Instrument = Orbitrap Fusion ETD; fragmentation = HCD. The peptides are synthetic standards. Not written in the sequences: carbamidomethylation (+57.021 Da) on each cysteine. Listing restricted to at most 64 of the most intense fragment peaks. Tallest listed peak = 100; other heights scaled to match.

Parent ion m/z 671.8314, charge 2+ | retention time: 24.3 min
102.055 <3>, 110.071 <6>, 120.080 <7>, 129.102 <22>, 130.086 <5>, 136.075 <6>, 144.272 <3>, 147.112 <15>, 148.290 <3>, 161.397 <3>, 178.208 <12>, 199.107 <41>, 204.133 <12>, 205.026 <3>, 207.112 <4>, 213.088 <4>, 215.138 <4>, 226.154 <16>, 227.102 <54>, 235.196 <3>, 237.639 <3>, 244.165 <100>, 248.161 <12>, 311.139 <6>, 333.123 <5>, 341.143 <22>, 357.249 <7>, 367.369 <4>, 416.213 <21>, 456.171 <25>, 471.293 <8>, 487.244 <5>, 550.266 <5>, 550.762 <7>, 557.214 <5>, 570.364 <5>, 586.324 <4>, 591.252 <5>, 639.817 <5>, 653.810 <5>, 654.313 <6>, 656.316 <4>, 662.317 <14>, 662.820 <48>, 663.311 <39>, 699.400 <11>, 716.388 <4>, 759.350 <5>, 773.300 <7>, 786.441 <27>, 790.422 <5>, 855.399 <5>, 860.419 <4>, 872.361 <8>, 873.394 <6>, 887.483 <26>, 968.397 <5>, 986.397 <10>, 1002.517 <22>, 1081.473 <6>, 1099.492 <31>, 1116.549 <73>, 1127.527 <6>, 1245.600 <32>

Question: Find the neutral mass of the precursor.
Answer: 1341.648 Da; that is (m/z − 1.00728) times 2.

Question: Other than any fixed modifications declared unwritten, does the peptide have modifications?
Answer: No.

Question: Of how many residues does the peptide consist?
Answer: Number of residues: 12.

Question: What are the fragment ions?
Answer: {"y1 +K": 147.112, "y2 +P": 244.165, "y3 +L": 357.249, "y4 +N": 471.293, "y5 +V": 570.364, "y6 +E": 699.400, "y7 +S": 786.441, "y8 +T": 887.483, "y9 +D": 1002.517, "y10 +N": 1116.549, "y11 +E": 1245.600, "b2 +PE": 227.102, "b3 +N": 341.143, "b4 +D": 456.171, "b5 +T": 557.214, "b7 +SE": 773.300, "b8 +V": 872.361, "b9 +N": 986.397, "b10 +L": 1099.492, "y1-H2O": 129.102, "y1-NH3": 130.086, "y2-H2O": 226.154, "y10-NH3 2+": 550.266, "b9-H2O": 968.397, "b10-H2O": 1081.473, "a2": 199.107, "prec-H2O 2+": 662.820, "prec-NH3 2+": 663.311, "E immonium": 102.055}

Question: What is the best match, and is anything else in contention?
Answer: PENDTSEVNLPK
Match confidence: 0.99

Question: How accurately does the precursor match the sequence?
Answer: Since the calculated m/z is 671.8279, the error works out to +5.2 ppm.